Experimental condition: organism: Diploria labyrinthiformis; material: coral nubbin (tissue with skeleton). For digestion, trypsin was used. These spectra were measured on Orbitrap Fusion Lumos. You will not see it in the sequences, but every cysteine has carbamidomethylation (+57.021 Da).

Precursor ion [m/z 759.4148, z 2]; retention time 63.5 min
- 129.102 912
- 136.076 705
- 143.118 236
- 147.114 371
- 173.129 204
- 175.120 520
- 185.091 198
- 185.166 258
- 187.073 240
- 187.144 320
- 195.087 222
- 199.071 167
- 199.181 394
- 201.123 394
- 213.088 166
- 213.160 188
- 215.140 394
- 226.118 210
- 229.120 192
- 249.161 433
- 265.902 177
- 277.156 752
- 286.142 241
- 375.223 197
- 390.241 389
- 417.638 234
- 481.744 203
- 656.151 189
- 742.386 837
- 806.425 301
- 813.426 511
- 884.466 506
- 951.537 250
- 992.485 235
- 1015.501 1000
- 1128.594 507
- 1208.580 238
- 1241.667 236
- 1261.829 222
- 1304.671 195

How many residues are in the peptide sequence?
Number of residues: 13.

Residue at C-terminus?
R, that is, arginine.

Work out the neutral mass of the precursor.
First m/z − 1.00728, then × 2: 1516.815 Da.

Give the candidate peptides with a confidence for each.
IYLIMAAPNDIQR
Chance of being right: 99%

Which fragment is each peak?
1015.501 = y9, 742.386 = y6, 277.156 = b2, 136.076 = immonium Y, 175.120 = y1, 813.426 = y7, 1128.594 = y10, 884.466 = y8, 249.161 = a2, 201.123 = int. DI-CO, 390.241 = b3, 1241.667 = y11, 229.120 = int. DI

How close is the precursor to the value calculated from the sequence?
Expected m/z 759.4109; deviation +5.2 ppm.